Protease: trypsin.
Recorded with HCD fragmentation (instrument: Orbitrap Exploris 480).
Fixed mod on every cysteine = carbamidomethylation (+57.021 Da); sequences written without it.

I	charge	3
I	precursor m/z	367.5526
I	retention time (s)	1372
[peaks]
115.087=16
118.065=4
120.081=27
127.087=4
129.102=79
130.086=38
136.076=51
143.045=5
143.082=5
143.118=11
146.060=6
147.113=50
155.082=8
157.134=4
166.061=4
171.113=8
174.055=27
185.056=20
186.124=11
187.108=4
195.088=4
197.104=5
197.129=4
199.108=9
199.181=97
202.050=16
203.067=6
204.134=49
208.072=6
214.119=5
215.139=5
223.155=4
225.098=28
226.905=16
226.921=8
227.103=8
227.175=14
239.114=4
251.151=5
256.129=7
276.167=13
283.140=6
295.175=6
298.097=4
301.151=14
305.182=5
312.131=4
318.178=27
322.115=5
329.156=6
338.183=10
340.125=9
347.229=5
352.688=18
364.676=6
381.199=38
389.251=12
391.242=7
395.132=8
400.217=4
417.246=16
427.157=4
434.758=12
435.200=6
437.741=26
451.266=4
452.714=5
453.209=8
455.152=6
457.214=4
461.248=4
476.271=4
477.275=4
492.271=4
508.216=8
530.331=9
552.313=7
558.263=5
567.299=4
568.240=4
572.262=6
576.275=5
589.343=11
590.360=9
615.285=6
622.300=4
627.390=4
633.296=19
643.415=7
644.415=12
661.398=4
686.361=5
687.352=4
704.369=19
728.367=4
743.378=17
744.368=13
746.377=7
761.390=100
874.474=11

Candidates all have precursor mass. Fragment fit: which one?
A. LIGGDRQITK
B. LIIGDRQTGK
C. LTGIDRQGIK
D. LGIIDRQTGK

B fits best.

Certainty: 99%
Peak assignments: y1-18 = 129.102 | y1-17 = 130.086 | IG-28 internal = 143.118 | y1 = 147.113 | IG internal = 171.113 | y2-18 = 186.124 | y2-17 = 187.108 | a2 = 199.181 | y2 = 204.134 | b2 = 227.175 | y5^2+ = 295.175 | y3 = 305.182 | GDR internal = 329.156 | y6^2+ = 352.688 | y7^2+ = 381.199 | y8^2+ = 437.741 | GDRQ internal = 457.214 | y5 = 589.343 | y6-18 = 686.361 | y6 = 704.369 | y7-18 = 743.378 | y7-17 = 744.368 | y7 = 761.390 | y8 = 874.474